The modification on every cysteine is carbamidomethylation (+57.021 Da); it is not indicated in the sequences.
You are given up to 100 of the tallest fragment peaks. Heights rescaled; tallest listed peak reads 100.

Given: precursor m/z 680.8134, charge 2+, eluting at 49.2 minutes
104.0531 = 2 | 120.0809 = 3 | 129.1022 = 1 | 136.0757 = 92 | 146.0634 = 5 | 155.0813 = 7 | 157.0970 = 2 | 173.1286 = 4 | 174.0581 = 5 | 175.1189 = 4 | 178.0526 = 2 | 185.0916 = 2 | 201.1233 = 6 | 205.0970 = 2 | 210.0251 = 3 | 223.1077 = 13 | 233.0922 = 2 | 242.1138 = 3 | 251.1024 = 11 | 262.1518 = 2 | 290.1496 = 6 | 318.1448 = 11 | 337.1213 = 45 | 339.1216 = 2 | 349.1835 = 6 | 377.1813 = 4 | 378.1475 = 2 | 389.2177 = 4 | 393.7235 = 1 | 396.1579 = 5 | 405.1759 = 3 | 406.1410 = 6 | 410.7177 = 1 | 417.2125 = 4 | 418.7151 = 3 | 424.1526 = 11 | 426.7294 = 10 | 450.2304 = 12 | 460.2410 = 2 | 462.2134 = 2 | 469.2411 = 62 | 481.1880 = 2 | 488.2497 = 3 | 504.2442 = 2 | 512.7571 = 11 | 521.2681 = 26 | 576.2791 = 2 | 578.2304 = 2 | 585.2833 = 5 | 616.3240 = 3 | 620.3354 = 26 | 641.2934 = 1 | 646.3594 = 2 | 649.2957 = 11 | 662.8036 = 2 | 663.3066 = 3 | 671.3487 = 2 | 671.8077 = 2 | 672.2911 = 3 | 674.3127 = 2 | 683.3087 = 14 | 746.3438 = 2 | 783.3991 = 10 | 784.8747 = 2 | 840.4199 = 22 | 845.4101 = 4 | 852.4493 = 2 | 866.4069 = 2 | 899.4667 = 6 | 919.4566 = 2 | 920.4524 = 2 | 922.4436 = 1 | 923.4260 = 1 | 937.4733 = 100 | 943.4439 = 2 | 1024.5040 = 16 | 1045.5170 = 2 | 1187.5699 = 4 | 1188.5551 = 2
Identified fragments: 104.05 (immonium M); 136.08 (immonium Y); 146.06 (a1); 155.08 (int PG); 157.10 (int SP-28); 174.06 (b1); 175.12 (y1); 185.09 (int SP); 223.11 (int YS-28); 233.09 (int YS-18); 242.11 (int SPG); 251.10 (int YS); 262.15 (y2); 318.14 (int PGY); 337.12 (b2); 349.18 (y3); 396.16 (a3); 405.18 (int YSPG); 406.14 (b3-18); 417.21 (int PGYV); 424.15 (b3); 450.23 (y4); 469.24 (y9^2+); 488.25 (int PGYVA); 504.24 (y5-17); 512.76 (y10^2+); 521.27 (y5); 578.23 (b5); 585.28 (y11-18^2+); 620.34 (y6); 671.81 (p-18^2+); 783.40 (y7); 840.42 (y8); 919.46 (y9-18); 920.45 (y9-17); 937.47 (y9); 1024.50 (y10); 1187.57 (y11)
Candidate: (ac)-MYSPGYVATSSR - confident, 99%
Formula: C59H89N15O20S
Theoretical neutral mass: 1359.6129 Da
Precursor error: -0.5 ppm
Share of listed intensity explained: 81%
Bond coverage: 11 of 11
Source protein: Ferredoxin--NADP reductase (petH, Q55318)
Taxon: Synechocystis sp.
Measured neutral mass: 1359.612 Da
Order not fixed by the main ion series: none

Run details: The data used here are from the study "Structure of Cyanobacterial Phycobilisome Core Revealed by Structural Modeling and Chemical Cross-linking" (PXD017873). The sample under study is from Synechocystis sp. PCC 6803 substr. GT-S. Sample details: treatment: BS3 chemical cross-linking. Proteolytic enzyme: trypsin. Acquisition instrument: Q Exactive HF.